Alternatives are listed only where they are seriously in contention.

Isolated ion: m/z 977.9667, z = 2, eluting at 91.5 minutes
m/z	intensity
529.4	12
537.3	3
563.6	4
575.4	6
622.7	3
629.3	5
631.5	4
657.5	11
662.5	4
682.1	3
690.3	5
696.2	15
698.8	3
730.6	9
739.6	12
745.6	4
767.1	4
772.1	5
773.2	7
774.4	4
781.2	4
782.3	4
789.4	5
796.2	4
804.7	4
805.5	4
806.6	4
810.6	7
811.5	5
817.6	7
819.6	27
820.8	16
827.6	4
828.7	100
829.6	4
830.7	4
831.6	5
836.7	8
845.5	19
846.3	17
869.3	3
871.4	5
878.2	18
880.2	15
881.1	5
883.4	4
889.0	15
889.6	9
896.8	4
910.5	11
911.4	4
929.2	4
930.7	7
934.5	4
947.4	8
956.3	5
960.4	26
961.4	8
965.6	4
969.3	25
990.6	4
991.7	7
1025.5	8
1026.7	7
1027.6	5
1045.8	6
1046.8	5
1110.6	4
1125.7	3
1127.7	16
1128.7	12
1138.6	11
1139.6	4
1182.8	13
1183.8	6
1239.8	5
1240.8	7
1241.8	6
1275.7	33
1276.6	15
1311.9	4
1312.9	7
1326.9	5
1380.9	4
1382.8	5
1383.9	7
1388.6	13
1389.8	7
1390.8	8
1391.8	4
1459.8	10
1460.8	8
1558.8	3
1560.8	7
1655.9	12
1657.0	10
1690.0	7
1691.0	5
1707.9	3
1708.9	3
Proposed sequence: VTVPVAIHLDHGSSFESC[Carbamidomethyl]
Confidence: 99%
Mods: carbamidomethylation on C18
Formula: C85H131N23O28S
Cleavages seen: 13 of 17
Protein's organism: Bacillus subtilis
Precursor neutral mass: 1953.919 Da
Order taken from the database: V1-T2, S14-E16, S17-C18
What each peak is: 828.7: y15^2+; 1275.7: y11; 819.6: y15-H2O^2+; 969.3: parent-H2O^2+; 845.5: b16^2+; 878.2: y16^2+; 1276.6: y11 M+1; 1388.6: y12; 1182.8: b11; 1655.9: y15; 1138.6: y10; 910.5: y8; 1657.0: y15 M+1; 1459.8: y13; 730.6: y13^2+; 1460.8: y13 M+1; 1025.5: y9; 817.6: b8; 930.7: b9; 1690.0: b16; 1389.8: y12 M+1; 1183.8: b11 M+1; 1045.8: b10; 1239.8: b12; 1326.9: b13; 1691.0: b16 M+1; 629.3: y5; 1046.8: b10 M+1; 911.4: y8 M+1; 1139.6: y10 M+1; 662.5: b7-H2O; 1558.8: y14

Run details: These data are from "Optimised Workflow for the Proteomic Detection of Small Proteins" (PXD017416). Organism: Bacillus subtilis subsp. subtilis str. 168. Sample details: strain: 168 trp+; material: cells; extract: trypsin digest; method: LTQ Orbitrap Elite, CID. The protein sample was treated with trypsin for digestion. Peptides were fragmented with CID. Fragment tolerance: 0.5 m/z.